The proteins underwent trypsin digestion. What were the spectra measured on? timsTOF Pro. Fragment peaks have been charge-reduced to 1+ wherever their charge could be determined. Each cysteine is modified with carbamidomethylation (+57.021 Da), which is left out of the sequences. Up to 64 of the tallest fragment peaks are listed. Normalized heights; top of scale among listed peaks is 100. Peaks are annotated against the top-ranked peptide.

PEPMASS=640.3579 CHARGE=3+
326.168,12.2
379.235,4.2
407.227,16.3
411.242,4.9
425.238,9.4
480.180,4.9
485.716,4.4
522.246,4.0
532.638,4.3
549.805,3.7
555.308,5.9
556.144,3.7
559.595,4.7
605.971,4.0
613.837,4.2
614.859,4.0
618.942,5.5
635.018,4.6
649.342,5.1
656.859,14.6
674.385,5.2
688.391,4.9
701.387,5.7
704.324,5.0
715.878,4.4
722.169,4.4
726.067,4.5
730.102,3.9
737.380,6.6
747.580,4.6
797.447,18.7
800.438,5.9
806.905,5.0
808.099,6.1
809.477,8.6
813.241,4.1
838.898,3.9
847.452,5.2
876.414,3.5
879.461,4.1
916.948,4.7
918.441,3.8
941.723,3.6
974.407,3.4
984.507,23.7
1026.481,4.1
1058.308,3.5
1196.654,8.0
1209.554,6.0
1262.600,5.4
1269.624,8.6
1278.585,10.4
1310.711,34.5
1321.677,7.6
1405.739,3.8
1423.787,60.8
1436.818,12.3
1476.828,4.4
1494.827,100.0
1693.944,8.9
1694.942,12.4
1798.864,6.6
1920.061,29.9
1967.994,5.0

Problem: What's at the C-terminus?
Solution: Arginine, R.

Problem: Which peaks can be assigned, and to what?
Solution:
  411.242 y3 +VHR
  847.452 y7
  984.507 y8 +H
  1196.654 y10 +VL
  1310.711 y11 +N
  1423.787 y12 +I
  1494.827 y13 +A
  797.447 y14^2 +V
  1694.942 y15 +T
  326.168 b3 +(-17.03)-QIT
  425.238 b4 +V
  701.387 y6-NH3
  1476.828 y13-H2O
  407.227 b4-H2O
  1321.677 b12-NH3

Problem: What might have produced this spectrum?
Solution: (-17.03)-QITVAINVLHEHGIVHR (secure, 99%)

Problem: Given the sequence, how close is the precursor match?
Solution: Calculated m/z: 640.3585; error: -1.0 ppm.

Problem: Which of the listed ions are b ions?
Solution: b3 and b4.